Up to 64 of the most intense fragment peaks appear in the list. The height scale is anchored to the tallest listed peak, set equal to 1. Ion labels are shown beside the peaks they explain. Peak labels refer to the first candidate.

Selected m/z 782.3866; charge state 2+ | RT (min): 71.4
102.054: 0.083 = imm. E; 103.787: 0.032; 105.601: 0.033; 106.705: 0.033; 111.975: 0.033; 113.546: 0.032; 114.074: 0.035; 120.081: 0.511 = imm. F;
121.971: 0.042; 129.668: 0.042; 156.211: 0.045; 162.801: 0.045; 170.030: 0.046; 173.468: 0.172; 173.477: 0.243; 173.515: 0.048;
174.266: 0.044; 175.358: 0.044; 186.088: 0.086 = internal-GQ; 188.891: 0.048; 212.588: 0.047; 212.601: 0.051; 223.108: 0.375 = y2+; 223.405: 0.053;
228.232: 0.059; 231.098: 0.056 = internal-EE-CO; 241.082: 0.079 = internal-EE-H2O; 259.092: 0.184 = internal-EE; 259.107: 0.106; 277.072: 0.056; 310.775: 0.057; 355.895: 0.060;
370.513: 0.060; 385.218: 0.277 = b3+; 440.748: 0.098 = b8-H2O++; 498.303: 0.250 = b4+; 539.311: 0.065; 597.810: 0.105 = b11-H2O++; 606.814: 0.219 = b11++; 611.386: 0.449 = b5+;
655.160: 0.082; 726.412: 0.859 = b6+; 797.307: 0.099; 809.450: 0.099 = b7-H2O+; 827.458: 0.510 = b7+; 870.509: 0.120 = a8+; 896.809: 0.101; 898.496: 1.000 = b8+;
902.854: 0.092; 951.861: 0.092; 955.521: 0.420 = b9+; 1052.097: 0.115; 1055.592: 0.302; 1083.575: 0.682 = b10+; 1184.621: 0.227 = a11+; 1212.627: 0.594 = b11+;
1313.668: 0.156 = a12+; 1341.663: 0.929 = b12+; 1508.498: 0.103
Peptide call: RLDILDTAGQEEFG
Est. probability: 0.99
Modifications: none; Elemental formula: C67H106N18O25; Intensity explained: 76%

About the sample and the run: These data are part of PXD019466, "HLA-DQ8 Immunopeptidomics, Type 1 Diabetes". Sampled organism(s): Homo sapiens. Cells lysed, HLA-DQ purified with anti-DQ antibody (SPV-L3), peptides eluted with acetic acid, RP-HPLC fractionated, concatenated fractions analysed by nanoLC on Orbitrap Fusion, data-dependent acquisition. Conditions of this sample: material: B lymphoblastoid cells (EBV-transformed), HLA-DQ8 immunopurified peptides; extract: anti-HLA-DQ immunoaffinity, acid elution. These peptides were analyzed without prior protease digestion. These spectra were measured on Orbitrap Fusion.